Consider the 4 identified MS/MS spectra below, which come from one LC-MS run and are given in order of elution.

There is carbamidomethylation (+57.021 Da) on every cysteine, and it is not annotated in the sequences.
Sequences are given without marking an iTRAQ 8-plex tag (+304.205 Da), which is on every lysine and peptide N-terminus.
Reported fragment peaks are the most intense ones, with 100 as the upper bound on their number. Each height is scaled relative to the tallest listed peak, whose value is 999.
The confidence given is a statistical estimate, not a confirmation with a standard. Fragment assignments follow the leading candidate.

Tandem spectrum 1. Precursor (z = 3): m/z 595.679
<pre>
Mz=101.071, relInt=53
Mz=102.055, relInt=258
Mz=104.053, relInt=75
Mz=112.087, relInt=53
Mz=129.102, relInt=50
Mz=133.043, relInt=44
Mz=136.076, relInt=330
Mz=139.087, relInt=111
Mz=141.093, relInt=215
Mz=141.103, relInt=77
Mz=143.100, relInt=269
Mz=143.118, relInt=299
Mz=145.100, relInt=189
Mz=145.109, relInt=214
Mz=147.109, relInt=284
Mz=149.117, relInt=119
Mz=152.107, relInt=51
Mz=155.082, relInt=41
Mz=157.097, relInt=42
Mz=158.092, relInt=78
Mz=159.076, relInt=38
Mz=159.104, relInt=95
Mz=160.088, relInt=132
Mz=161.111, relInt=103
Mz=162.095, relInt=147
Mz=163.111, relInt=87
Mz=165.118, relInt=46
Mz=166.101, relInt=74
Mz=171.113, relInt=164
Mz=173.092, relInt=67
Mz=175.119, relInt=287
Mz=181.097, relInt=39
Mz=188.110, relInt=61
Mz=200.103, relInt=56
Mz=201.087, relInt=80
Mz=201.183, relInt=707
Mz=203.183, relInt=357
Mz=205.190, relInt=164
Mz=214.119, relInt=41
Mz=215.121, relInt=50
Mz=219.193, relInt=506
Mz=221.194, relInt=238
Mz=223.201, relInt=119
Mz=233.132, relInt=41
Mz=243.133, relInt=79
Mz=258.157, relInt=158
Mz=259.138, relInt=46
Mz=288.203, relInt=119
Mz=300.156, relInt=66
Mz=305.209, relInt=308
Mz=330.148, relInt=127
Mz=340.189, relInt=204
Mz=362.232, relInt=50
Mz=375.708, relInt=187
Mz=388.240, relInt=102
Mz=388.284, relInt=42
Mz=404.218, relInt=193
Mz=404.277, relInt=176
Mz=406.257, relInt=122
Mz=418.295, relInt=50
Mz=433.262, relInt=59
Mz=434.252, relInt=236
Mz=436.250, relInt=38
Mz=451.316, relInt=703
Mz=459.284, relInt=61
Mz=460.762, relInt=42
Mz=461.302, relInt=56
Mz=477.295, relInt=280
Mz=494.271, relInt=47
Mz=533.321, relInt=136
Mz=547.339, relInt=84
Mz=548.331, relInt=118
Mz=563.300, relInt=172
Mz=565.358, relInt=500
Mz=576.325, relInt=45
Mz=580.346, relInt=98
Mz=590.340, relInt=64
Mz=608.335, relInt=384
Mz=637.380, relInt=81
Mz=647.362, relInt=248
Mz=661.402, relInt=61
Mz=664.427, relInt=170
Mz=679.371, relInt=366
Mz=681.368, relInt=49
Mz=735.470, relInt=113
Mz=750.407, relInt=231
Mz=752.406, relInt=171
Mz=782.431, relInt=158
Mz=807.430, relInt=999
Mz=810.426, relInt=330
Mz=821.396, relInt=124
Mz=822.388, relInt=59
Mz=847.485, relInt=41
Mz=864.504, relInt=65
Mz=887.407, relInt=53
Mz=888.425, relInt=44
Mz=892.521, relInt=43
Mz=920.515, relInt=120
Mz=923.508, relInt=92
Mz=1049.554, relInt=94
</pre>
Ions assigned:
451.316: y1 +K
565.358: y2 +N
664.427: y3 +V
864.504: y5 +EA
406.257: b1 +T
477.295: b2 +A
608.335: b3 +M
679.371: b4 +A
750.407: b5 +A
807.430: b6 +G
920.515: b7 +I
1049.554: b8 +E
548.331: y2-NH3
847.485: y5-NH3
681.368: y11-NH3^2+
459.284: b2-H2O
892.521: a7
200.103: internal AAG
300.156: internal GIE
102.055: imm(E)
104.053: imm(M)
305.209: cleaved tag
Putative peptide: TAMAAGIEAVNK with an M+1 precursor - secure, 99%

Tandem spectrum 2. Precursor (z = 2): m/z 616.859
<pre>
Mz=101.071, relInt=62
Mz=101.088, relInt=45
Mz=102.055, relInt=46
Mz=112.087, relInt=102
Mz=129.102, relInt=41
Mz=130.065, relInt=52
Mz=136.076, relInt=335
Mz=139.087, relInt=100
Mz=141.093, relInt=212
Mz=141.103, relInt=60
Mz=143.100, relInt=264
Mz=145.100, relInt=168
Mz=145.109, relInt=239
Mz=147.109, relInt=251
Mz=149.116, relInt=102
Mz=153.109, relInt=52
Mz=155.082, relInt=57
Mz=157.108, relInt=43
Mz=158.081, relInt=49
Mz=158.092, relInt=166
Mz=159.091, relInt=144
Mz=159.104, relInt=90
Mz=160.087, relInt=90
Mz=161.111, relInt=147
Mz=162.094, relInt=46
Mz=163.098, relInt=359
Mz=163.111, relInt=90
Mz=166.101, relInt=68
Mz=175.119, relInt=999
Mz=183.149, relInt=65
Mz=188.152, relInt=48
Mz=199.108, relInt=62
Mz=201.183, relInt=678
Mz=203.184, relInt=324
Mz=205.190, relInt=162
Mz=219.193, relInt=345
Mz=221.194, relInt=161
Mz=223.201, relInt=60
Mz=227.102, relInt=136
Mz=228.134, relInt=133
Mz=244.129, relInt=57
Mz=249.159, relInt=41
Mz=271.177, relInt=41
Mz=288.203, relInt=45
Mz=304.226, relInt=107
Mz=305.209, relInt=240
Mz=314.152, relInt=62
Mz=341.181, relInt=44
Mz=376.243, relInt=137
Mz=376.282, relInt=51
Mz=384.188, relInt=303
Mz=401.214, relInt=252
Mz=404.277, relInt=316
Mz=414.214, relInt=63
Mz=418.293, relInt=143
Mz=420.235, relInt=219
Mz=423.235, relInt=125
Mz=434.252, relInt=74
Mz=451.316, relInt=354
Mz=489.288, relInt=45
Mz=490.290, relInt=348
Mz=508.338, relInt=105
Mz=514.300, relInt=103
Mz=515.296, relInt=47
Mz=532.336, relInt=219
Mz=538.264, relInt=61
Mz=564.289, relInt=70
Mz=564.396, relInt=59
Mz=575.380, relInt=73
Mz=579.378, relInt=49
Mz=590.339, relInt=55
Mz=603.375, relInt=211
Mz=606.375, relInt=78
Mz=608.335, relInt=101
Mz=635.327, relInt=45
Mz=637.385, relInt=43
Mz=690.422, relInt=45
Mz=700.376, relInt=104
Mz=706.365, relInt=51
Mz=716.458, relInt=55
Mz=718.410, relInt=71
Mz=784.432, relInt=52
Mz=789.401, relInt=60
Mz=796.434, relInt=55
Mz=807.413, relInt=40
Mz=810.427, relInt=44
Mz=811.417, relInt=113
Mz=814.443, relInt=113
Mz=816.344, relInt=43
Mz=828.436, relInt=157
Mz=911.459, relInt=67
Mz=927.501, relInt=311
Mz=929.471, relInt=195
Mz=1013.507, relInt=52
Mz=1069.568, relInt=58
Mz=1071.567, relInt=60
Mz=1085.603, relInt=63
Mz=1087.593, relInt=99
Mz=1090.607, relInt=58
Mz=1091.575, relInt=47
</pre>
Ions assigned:
175.119: y1 +R
401.214: y3 +PE
514.300: y4 +L
700.376: y5 +W
828.436: y6 +Q
404.277: b1 +V
532.336: b2 +Q
718.410: b3 +W
157.108: y1-H2O
158.092: y1-NH3
384.188: y3-NH3
810.427: y6-H2O
811.417: y6-NH3
376.282: a1
690.422: a3
101.071: imm(Q)
102.055: imm(E)
112.087: imm(R-NH3)
159.091: imm(W)
Putative peptide: VQWLPER with an M+1 precursor - probable, 95%

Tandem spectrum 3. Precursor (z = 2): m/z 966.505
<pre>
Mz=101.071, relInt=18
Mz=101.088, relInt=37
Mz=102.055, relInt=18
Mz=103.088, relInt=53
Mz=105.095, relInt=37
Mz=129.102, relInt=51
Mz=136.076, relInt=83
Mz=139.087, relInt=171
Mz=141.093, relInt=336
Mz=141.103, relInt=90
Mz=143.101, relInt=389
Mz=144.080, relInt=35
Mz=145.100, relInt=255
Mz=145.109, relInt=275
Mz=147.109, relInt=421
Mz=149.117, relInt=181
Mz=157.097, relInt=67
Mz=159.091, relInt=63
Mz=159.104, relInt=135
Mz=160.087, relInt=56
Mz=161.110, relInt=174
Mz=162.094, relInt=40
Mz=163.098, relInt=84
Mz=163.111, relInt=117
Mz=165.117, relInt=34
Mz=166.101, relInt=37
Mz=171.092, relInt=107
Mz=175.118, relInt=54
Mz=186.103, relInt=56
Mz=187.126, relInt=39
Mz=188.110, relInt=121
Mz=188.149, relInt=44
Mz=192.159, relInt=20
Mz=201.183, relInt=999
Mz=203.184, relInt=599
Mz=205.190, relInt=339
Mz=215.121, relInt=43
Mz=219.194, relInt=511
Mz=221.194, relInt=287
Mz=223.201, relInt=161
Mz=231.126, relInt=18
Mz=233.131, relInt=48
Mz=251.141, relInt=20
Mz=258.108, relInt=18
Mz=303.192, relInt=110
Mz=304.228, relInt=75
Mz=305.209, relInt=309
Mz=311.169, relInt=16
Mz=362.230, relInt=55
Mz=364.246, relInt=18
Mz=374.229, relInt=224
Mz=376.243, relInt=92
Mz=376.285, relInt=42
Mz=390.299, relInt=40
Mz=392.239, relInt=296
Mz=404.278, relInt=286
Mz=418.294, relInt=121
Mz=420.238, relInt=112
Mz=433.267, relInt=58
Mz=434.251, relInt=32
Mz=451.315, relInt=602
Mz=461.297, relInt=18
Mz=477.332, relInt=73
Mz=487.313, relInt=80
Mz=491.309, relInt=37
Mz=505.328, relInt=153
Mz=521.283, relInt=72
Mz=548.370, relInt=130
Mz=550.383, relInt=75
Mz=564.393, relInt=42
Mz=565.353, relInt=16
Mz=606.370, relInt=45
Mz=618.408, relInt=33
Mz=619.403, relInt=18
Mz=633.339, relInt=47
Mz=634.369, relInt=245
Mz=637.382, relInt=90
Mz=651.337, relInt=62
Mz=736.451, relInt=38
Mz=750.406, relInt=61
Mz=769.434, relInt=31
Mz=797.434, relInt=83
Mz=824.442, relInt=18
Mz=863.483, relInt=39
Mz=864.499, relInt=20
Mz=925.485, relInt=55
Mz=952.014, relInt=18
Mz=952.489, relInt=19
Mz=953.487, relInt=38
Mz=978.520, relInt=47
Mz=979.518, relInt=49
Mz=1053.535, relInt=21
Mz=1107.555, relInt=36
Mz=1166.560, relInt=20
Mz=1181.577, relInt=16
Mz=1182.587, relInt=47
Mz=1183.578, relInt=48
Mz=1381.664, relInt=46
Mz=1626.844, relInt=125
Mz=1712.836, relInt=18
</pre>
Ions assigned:
451.315: y1 +K
637.382: y3 +GE
952.489: y6 +EAD
404.278: b1 +V
491.309: b2 +S
651.337: b3 +C
750.406: b4 +V
863.483: b5 +I
978.520: b6 +D
1107.555: b7 +E
376.285: a1
102.055: imm(E)
305.209: cleaved tag
953.487: y6 M+1
979.518: b6 M+1
Putative peptide: VSCVIDEADGEK with an M+2 precursor - probable, 85%

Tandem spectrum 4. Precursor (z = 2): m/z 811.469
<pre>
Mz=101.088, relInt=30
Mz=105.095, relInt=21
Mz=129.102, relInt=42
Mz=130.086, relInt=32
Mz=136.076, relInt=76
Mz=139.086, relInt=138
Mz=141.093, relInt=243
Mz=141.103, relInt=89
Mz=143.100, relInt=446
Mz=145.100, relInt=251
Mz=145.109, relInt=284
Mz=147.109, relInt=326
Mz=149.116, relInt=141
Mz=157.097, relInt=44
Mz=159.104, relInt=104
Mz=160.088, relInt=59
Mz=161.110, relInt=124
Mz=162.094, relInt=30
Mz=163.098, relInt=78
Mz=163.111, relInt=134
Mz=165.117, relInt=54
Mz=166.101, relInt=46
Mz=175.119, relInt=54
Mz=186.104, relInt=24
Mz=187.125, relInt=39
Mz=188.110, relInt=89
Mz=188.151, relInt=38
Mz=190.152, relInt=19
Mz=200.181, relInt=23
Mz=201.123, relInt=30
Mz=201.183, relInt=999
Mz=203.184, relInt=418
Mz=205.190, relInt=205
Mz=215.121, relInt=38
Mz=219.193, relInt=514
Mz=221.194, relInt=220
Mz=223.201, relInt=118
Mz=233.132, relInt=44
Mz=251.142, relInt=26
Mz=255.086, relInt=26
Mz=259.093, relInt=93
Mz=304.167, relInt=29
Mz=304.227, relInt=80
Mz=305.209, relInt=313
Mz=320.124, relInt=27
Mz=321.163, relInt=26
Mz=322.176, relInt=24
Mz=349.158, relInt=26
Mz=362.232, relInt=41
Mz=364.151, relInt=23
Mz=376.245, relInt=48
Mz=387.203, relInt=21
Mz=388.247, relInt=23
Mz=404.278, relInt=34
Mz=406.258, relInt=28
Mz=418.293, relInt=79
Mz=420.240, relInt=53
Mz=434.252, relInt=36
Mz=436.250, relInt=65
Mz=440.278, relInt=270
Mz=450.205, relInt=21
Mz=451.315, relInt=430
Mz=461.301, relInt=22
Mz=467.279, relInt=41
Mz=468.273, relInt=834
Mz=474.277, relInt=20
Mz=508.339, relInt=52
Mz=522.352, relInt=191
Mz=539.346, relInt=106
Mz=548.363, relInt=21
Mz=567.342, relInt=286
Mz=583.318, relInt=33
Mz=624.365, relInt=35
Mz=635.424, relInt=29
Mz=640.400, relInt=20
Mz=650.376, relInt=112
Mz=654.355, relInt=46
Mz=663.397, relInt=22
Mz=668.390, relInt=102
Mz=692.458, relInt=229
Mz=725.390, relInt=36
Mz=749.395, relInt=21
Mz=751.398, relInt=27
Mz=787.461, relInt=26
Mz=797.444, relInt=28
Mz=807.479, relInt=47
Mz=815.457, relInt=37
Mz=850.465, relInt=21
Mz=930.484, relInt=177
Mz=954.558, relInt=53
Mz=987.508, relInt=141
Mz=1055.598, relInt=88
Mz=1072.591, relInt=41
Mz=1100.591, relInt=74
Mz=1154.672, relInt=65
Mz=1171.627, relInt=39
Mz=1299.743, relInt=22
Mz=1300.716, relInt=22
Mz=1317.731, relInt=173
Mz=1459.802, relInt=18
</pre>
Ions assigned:
451.315: y1 +K
522.352: y2 +A
692.458: y4 +GL
807.479: y5 +N[Deamidated]
954.558: y6 +F
1055.598: y7 +T
1154.672: y8 +V
468.273: b1 +Y
567.342: b2 +V
668.390: b3 +T
815.457: b4 +F
930.484: b5 +N[Deamidated]
987.508: b6 +G
1100.591: b7 +L
1171.627: b8 +A
650.376: b3-H2O
797.444: b4-H2O
440.278: a1
539.346: a2
640.400: a3
787.461: a4
1072.591: a7
320.124: internal FN[Deamidated]G
364.151: internal TFN[Deamidated]
136.076: imm(Y)
305.209: cleaved tag
Putative peptide: YVTFN[Deamidated]GLAK - secure, 99%

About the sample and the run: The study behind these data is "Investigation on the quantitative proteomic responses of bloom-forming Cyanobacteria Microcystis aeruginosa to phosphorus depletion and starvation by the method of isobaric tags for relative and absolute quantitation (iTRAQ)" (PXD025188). The sample analysed here came from Microcystis aeruginosa. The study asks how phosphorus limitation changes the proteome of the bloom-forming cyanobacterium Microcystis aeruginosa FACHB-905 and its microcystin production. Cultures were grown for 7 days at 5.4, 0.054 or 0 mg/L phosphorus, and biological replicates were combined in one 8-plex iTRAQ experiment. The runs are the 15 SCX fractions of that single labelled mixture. Sample details: strain: FACHB-905; material: cells; medium: BG-11 with varied phosphorus; time: 7 days; mixed conditions: phosphorus 5.4 mg/L (2 replicates), 0.054 mg/L (3 replicates), 0 mg/L (3 replicates); fraction: SCX fraction 6. Digestion: trypsin. The instrument was Q Exactive HF, and the fragmentation method was HCD.